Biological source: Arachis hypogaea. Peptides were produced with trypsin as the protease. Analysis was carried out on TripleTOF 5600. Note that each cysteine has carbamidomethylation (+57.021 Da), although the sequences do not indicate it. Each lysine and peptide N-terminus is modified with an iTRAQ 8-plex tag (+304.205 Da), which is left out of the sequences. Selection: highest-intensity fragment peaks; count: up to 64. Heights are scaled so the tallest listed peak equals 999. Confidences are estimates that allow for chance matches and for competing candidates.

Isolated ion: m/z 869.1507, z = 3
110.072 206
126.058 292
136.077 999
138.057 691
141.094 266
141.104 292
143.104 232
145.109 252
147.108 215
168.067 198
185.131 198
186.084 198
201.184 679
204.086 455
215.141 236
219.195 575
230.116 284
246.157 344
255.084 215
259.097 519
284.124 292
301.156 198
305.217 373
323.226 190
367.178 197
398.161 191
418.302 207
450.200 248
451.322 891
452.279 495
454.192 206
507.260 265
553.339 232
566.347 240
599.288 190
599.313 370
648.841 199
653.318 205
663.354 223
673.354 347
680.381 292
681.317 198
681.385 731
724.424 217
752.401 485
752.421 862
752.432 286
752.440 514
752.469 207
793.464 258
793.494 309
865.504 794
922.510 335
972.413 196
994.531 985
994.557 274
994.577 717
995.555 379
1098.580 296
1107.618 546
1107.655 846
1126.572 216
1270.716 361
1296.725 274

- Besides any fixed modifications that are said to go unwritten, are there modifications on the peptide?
  No, none.

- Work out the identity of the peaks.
  imm. Y 136.077 | y1 451.322 | b4 752.421 | b5 865.504 | b3 681.385 | b7 1107.618 | b1 452.279 | b8 1270.716 | y5 922.510 | y3 680.381 | b6 994.557 | y4 793.464 | y2 566.347 | b2 553.339 | y3-NH3 663.354 | a4 724.424

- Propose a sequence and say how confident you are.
  FTQAIELYTQAIELNDK, 0.99

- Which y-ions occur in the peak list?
  y1, y2, y3, y4 and y5.

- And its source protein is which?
  Serine/threonine-protein phosphatase 5 (Ahy_B07g088588, A0A444YEY2), residues 27 to 43 (shared; other genes: 1).